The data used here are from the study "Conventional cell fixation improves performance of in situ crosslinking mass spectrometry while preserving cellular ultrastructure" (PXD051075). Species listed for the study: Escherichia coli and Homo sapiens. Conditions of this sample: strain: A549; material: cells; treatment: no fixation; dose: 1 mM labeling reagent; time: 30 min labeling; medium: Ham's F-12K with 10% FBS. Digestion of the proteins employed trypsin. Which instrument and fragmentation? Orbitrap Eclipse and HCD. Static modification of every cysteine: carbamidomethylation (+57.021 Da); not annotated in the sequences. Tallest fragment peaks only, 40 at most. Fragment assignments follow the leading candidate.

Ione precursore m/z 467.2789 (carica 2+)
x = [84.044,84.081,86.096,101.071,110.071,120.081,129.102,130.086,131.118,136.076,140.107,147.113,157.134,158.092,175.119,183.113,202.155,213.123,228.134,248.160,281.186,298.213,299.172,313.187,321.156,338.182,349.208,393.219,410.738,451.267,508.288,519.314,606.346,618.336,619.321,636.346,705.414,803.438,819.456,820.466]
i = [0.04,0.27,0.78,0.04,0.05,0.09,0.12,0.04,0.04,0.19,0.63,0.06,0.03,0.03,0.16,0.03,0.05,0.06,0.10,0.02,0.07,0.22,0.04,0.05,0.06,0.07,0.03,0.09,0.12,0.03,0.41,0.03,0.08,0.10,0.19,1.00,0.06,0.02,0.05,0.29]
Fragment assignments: 84.044 -> Imm-Q-17 | 86.096 -> Imm-L/I | 101.071 -> Imm-Q | 136.076 -> Imm-Y | 158.092 -> y1-17 | 175.119 -> y1 | 281.186 -> b2-17 | 298.213 -> b2 | 299.172 -> int. QGL | 313.187 -> int. K(prop)Q | 321.156 -> y2-17 | 338.182 -> y2 | 410.738 -> y6^2 | 451.267 -> y3 | 508.288 -> y4 | 619.321 -> y5-17 | 636.346 -> y5 | 803.438 -> y6-17 | 820.466 -> y6
First choice: LK(prop)QGLYR
Confidence: fairly high
Mods: propionylation on K2; Chemical formula: C43H72N12O11; Monoisotopic mass: 932.5444 Da; Precursor mass error: -1.2 ppm; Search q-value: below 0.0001; Taxon: Homo sapiens; Neutral mass: 932.543 Da